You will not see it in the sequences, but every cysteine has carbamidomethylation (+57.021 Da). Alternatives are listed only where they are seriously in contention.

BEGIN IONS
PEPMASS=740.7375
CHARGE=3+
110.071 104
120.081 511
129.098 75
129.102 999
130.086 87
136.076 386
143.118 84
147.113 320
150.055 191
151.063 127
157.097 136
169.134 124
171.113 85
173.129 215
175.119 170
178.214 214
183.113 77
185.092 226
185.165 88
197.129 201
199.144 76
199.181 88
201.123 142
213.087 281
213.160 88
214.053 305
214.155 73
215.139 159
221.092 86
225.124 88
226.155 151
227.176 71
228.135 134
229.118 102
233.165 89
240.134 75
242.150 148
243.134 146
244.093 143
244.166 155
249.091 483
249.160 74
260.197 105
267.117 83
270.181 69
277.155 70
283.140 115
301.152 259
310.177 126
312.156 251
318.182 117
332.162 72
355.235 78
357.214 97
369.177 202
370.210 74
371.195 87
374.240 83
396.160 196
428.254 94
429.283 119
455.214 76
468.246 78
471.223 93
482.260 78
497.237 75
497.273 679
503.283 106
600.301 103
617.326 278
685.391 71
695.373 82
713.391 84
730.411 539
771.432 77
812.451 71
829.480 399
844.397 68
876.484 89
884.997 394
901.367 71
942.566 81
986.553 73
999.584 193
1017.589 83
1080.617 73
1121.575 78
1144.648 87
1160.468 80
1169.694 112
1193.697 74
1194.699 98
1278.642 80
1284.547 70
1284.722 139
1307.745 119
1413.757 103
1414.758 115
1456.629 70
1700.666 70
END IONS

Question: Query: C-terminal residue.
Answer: Lysine (K)

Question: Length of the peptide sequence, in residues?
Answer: A total of 20 residues.

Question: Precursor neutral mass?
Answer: 2219.191 Da, from (m/z − 1.00728) × 3.

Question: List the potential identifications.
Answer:
1. TM(ox)FLGLKEDGLGLVLNENLK (99%)

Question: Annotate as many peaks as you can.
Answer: 120.081 [imm(F)] | 129.102 [y1-H2O] | 130.086 [y1-NH3] | 147.113 [y1] | 185.092 [b2-CH4SO] | 228.135 [internal-GLG] | 249.091 [b2] | 260.197 [y2] | 270.181 [internal-GLV] | 318.182 [internal-FLG] | 332.162 [b3-CH4SO] | 357.214 [y3-NH3] | 374.240 [y3] | 396.160 [b3] | 428.254 [internal-GLKE] | 471.223 [internal-LNEN] | 503.283 [y4] | 600.301 [y5-NH3] | 617.326 [y5] | 713.391 [y6-NH3] | 730.411 [y6] | 771.432 [y14 2+] | 812.451 [y7-NH3] | 829.480 [y7] | 942.566 [y8] | 986.553 [y18 2+] | 999.584 [y9] | 1169.694 [y11] | 1278.642 [b12] | 1284.722 [y12] | 1413.757 [y13] | 1414.758 [y13 isotope]